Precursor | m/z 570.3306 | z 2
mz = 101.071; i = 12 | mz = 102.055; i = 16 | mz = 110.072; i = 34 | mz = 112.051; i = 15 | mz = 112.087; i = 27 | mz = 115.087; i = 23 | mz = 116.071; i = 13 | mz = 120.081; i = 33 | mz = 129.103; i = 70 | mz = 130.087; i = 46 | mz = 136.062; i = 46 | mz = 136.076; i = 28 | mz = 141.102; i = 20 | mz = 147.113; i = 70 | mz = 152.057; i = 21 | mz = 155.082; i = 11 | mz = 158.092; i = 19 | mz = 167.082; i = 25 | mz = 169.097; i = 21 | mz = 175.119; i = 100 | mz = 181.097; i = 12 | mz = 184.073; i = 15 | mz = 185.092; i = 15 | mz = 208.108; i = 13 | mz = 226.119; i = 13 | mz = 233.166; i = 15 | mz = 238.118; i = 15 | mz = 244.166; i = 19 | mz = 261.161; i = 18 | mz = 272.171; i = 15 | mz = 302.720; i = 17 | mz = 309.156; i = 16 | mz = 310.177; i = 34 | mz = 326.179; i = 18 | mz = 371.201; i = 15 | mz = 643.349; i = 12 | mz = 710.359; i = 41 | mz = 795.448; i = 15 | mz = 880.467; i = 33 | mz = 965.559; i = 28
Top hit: [Acetyl]-ATRPQNIGIK - 90%
Modified residues: acetylation on the N-terminus
Theoretical neutral mass: 1138.6459 Da
Matched intensity: 31%
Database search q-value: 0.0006
Measured neutral mass: 1138.647 Da
Peak annotations: 101.071 immonium Q, 112.087 immonium R-NH3, 129.103 y1-H2O, 130.087 y1-NH3, 147.113 y1, 371.201 b3, 710.359 b6, 880.467 b8

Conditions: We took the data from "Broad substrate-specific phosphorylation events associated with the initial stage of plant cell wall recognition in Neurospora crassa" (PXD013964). The material is from Neurospora crassa. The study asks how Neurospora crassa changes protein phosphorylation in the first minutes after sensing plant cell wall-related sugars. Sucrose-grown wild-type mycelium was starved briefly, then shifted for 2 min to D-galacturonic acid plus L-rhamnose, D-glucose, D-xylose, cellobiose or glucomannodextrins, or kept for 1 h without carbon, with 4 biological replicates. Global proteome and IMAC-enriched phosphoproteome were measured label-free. Sample details: strain: FGSC 2489; genotype: wild type; medium: Vogel's salts, pre-grown on 2% sucrose; treatment: glucomannodextrins; dose: 2 mM; time: 2 minute; extract: IMAC phosphopeptide enrichment. Cleaved with trypsin. Recorded on Q Exactive.